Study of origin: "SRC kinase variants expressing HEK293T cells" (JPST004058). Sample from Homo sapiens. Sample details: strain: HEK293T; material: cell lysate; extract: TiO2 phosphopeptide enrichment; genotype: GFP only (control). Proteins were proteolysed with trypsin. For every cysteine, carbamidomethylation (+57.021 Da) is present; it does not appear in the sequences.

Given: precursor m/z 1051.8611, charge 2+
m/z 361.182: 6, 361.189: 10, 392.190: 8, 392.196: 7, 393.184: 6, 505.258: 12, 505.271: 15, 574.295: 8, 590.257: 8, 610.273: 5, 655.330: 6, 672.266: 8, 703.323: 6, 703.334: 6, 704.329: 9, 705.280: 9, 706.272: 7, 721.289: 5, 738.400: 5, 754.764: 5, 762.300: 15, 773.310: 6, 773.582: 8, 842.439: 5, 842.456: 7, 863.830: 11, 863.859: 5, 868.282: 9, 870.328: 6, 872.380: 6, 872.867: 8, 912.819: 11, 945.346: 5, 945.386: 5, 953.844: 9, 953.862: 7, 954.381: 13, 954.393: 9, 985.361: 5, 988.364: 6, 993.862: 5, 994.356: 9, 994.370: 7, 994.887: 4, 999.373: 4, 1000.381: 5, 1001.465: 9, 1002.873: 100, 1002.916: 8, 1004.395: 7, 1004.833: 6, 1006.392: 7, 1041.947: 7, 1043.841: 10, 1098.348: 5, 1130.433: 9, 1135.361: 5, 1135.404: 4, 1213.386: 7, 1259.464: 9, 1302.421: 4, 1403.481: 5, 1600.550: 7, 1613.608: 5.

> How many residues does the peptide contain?
A total of 17 residues.

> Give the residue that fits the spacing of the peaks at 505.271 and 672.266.
The gap is 166.995, which matches serine (S) with phosphorylation, residue mass 166.998.

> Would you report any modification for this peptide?
Yes, the peptide is modified: phosphorylation on S5 and phosphorylation on S7.

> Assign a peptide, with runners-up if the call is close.
DYLLS(+79.97)ES(+79.97)EDEGDNDGER
Probability: 0.99

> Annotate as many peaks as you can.
361.18 = y3, 590.26 = y5, 705.28 = y6, 762.30 = y7, 1135.40 = y10, 1302.42 = y11, 912.82 = y15^2, 994.36 = y16^2, 505.27 = b4, 672.27 = b5, 988.36 = y9-H2O, 863.83 = y15-H3PO4^2, 945.35 = y16-H3PO4^2, 574.30 = b5-H3PO4, 703.33 = b6-H3PO4, 870.33 = b7-H3PO4, 999.37 = b8-H3PO4, 1002.87 = precursor-H3PO4^2, 1000.38 = b8-H3PO4 iso1